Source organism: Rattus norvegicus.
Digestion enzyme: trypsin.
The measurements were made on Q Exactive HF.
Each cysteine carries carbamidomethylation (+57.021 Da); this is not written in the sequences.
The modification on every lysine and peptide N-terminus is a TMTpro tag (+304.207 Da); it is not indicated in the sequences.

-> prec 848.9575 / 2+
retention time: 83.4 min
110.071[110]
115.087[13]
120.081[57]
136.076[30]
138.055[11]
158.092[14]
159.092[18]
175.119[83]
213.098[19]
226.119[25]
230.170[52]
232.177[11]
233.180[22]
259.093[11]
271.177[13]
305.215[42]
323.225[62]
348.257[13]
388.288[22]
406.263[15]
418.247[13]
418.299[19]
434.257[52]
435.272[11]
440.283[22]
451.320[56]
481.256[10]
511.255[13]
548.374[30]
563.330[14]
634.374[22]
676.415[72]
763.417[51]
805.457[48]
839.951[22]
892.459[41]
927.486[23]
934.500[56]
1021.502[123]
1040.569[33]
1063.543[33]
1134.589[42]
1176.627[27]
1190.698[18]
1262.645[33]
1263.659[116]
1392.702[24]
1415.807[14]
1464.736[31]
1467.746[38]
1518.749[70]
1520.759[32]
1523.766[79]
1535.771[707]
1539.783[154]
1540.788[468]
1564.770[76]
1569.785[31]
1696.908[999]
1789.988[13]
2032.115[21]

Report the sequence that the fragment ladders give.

Precursor at m/z 848.9575 and 2+, hence neutral mass 1695.900 Da.

For the y series, read from the C-terminus and start from water plus a proton (19.018):
y1 175.119: +156.101 = R
y3 435.272: +260.153 = tentatively F + L/I, order unknown
y4 563.330: +128.058 = Q
y5 676.415: +113.085 = L/I
y6 805.457: +129.042 = E
y7 934.500: +129.043 = E
y8 1063.543: +129.043 = E
y9 1176.627: +113.084 = L/I
y10 1263.659: +87.032 = S
Beyond the last y ion, up to the whole peptide (MH+): 433.25 = E with the terminal +304.21

Series: b; read from: N-terminus; start: a proton (1.007):
b1 434.257: +433.250 = E with the terminal +304.21
b3 634.374: +200.117 = tentatively L/I + S, or T + V, order unknown
b4 763.417: +129.043 = E
b5 892.459: +129.042 = E
b6 1021.502: +129.043 = E
b7 1134.589: +113.087 = L/I
b8 1262.645: +128.056 = Q
From the last b ion to the whole peptide (MH+ - H2O): 416.25 = an open gap

Reading, N- to C-terminus: ESLEEELQ{260.153}R (unresolved stretches are given as masses). Leu and Ile weigh the same, so both are written L.

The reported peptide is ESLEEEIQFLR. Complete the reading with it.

260.153 = FL (calculated 260.152)
Peptide mass: 1695.900 Da (calculated).

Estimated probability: 0.99
Fragment matches: 175.119 = y1 | 435.272 = y3 | 563.330 = y4 | 676.415 = y5 | 805.457 = y6 | 934.500 = y7 | 1063.543 = y8 | 1176.627 = y9 | 1263.659 = y10 | 434.257 = b1 | 634.374 = b3 | 763.417 = b4 | 892.459 = b5 | 1021.502 = b6 | 1134.589 = b7 | 1262.645 = b8 | 158.092 = y1-NH3 | 271.177 = y2-NH3 | 418.247 = y3-NH3 | 406.263 = a1 | 839.951 = precursor-H2O 2+ | 1696.908 = precursor | 120.081 = immonium F | 305.215 = tag ion